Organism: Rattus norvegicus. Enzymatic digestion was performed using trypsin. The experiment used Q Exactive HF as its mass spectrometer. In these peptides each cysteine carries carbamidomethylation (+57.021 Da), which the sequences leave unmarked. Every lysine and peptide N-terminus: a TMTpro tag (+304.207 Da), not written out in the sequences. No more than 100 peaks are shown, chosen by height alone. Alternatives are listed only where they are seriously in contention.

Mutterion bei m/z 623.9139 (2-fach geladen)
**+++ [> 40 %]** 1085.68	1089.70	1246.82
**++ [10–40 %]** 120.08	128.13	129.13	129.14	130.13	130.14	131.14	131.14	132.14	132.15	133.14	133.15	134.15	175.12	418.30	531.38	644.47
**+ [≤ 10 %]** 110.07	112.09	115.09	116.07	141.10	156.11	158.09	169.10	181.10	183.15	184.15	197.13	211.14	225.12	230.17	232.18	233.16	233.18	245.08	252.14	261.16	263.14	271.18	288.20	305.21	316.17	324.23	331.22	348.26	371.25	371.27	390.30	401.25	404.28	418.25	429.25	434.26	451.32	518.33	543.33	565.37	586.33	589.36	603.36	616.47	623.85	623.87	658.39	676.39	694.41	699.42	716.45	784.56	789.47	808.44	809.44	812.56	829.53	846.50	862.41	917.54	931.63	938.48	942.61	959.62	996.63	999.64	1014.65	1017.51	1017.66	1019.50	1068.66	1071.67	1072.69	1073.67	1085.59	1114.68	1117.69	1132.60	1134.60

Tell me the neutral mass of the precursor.
Computed: 1245.813 Da. Method: (m/z − 1.00728) × 2.

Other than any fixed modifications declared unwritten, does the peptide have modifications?
Negative.

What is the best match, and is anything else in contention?
* LLLPAFLR	0.99

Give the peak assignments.
112.09  imm R-NH3
120.08  imm F
128.13  reporter
129.13  reporter
129.14  reporter
130.13  reporter
130.14  reporter
131.14  reporter
131.14  reporter
132.14  reporter
132.15  reporter
133.14  reporter
133.15  reporter
134.15  reporter
158.09  y1-NH3
175.12  y1
271.18  y2-NH3
288.20  y2
305.21  whole tag
316.17  internal PAF
324.23  internal LLP
390.30  a1
418.25  y3-NH3
418.30  b1
429.25  internal LPAF
531.38  b2
586.33  y5-NH3
603.36  y5
616.47  a3
644.47  b3
699.42  y6-NH3
716.45  y6
784.56  a5
812.56  b5
829.53  y7
931.63  a6
959.62  b6
1246.82  parent

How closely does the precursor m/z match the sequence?
Calculated m/z 623.9140 implies an error of -0.1 ppm.

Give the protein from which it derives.
Rap guanine nucleotide exchange factor like 1 (Rapgefl1, A0A8J8XFA0), residues 62 to 69 (not unique: other genes encoding it, 1).

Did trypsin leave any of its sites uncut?
There are none.